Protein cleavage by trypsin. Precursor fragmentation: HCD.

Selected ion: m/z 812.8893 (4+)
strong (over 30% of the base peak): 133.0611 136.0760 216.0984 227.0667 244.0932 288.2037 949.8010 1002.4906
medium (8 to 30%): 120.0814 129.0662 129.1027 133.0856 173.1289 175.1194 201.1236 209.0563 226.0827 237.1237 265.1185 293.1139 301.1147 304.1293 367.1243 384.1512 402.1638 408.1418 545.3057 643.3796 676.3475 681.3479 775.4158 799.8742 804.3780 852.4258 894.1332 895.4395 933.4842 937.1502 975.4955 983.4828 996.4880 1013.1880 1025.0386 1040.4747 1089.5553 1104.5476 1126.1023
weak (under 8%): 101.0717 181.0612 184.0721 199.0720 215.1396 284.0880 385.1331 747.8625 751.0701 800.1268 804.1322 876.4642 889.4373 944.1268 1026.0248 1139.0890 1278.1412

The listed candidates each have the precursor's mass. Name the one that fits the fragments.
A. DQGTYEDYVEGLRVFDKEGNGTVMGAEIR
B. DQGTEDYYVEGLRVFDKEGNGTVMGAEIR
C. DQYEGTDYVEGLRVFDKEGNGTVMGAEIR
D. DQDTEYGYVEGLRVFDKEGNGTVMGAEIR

A.

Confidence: very high, 99%
Identified fragments:
* 244.09 = b2+
* 1002.49 = y27+++
* 136.08 = imm. Y
* 216.10 = a2+
* 227.07 = b2-NH3+
* 949.80 = y25+++
* 288.20 = y2+
* 895.44 = y24+++
* 676.35 = y6+
* 301.11 = b3+
* 226.08 = b2-H2O+
* 173.13 = TV-CO internal
* 775.42 = y7+
* 852.43 = y23+++
* 545.31 = y5+
* 129.07 = GA internal
* 933.48 = y9+
* 1104.55 = y11+
* 983.48 = y26+++
* 175.12 = y1+
* 1089.56 = y20++
* 804.38 = b14-H2O++
* 402.16 = b4+
* 120.08 = imm. F
* 384.15 = b4-H2O+
* 408.14 = YED internal
* 237.12 = TY-CO internal
* 201.12 = TV internal
* 265.12 = TY internal
* 1025.04 = y19++
* 293.11 = YE internal
* 681.35 = y13++
* 284.09 = b3-NH3+
* 385.13 = b4-NH3+
* 1139.09 = y21++
* 101.07 = imm. Q
* 1278.14 = y23++
* 876.46 = y8+